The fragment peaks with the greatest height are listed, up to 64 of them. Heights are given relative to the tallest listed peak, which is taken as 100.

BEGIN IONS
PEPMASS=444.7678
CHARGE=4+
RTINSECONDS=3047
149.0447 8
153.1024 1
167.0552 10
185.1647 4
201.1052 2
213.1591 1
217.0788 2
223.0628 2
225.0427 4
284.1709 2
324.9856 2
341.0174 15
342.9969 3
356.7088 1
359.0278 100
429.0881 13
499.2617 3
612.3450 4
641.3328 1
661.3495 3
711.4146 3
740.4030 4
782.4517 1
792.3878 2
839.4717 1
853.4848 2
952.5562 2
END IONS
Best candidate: IVAEIRGNVLVLSQHK (90%)
Formula: C79H138N24O22 | Theoretical neutral mass: 1775.0418 Da | Mass error: +0.2 ppm | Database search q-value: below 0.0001 | Protein: Pumilio homolog 1 (Pum1, Q80U78) | Position in protein: 1064-1079 | Organism: Mus musculus | Precursor neutral mass: 1775.042 Da | Residues whose order the peaks leave open: I1-V2, A3-N8, S13-Q14, H15-K16
Peak identities: 185.1647 [a2] | 612.3450 [y5] | 711.4146 [y6] | 499.2617 [y4] | 853.4848 [b8] | 284.1709 [y2] | 952.5562 [b9] | 213.1591 [b2] | 782.4517 [y14++]

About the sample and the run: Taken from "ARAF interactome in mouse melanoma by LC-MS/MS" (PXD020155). Taxon: Mus musculus. Conditions of this sample: strain: NRAS-mutated mouse melanoma cells; material: cultured melanoma cells; medium: HAM F-12 with 10% fetal bovine serum; extract: anti-ARAF immunoprecipitation, on-bead tryptic digest. Peptides were generated by digestion with trypsin. MS instrument: Q Exactive HF-X | fragmentation: HCD.